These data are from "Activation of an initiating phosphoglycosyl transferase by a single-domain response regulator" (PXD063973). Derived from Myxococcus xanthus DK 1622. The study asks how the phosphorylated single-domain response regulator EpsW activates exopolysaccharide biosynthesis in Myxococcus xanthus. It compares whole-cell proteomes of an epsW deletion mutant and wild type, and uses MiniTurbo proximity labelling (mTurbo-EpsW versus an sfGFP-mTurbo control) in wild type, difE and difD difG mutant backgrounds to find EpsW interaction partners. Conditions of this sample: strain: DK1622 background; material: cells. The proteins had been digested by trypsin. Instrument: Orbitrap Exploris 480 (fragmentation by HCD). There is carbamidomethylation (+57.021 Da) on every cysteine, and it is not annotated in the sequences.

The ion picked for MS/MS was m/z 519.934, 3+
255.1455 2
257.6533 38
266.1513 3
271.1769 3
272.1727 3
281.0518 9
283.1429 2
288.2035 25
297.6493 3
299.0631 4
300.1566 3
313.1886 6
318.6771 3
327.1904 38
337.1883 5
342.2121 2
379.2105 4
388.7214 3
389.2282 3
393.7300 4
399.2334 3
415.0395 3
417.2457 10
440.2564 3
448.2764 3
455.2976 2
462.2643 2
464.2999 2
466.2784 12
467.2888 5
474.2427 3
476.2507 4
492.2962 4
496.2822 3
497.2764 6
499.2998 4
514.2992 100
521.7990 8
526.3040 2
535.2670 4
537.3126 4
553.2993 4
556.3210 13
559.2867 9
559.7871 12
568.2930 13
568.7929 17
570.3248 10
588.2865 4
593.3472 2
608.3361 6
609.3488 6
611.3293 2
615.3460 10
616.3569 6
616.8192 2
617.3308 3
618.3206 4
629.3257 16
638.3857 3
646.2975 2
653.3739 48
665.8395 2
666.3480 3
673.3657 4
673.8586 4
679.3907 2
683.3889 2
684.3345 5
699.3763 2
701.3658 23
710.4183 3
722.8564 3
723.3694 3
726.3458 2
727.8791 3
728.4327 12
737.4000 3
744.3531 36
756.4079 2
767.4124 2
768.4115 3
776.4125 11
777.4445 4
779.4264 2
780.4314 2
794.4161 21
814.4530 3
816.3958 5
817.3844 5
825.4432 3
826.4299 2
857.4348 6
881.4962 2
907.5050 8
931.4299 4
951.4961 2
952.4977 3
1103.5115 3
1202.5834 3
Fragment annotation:
- y2, 288.2035
- y3, 417.2457
- y4, 514.2992
- y4++, 257.6533
- y5, 629.3257
- y6, 744.3531
- y7, 857.4348
- y9, 1103.5115
- y10, 1202.5834
- y11++, 665.8395
- y12++, 722.8564
- b4, 455.2976
- b5, 570.3248
- b6, 701.3658
- b7, 814.4530
- y2-NH3, 271.1769
- y3-H2O, 399.2334
- y4-NH3, 497.2764
- y6-H2O, 726.3458
- b5-NH3, 553.2993
- b6-NH3, 684.3345
- internal-NKV, 342.2121
Leading candidate: LNKVDMLDDPELR
Confidence: very high, 99%
Mods: none | Molecular formula: C66H112N18O23S | Calculated monoisotopic mass: 1556.7868 Da | Cleavages seen: 11 of 12 | Measured neutral mass: 1556.780 Da | Peptide ends: one end was not made by the enzyme